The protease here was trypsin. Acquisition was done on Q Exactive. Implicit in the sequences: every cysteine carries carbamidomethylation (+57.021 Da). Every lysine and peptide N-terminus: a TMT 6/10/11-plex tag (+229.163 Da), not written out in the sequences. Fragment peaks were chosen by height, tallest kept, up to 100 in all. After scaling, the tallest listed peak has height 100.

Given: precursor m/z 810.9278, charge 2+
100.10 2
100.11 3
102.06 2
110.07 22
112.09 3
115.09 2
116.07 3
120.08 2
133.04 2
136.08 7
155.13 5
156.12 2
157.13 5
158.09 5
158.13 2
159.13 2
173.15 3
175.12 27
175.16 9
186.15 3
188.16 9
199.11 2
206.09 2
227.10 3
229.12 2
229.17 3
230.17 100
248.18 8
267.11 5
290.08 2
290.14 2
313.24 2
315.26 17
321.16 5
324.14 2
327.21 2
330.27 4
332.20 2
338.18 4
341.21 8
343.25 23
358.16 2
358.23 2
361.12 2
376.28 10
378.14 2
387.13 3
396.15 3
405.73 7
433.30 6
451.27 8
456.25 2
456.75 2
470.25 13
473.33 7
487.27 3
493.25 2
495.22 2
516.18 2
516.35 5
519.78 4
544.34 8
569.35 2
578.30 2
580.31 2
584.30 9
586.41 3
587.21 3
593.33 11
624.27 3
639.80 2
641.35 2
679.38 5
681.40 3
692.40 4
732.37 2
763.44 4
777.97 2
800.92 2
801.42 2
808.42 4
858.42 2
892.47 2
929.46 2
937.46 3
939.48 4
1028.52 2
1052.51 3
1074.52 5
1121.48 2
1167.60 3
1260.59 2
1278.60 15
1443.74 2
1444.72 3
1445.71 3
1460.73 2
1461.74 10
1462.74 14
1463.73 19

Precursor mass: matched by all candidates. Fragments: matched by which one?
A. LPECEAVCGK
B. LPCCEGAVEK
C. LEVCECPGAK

Chosen: A (LPECEAVCGK).

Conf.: 99%
Interpreted peaks:
- 102.06: immonium E
- 133.04: immonium C(cam)
- 230.17: whole tag
- 315.26: a1
- 343.25: b1
- 376.28: y1
- 433.30: y2
- 569.35: b3
- 593.33: y3
- 639.80: y9²⁺
- 692.40: y4
- 763.44: y5
- 858.42: b5
- 892.47: y6
- 929.46: b6
- 1028.52: b7
- 1052.51: y7
- 1260.59: y9-H2O
- 1278.60: y9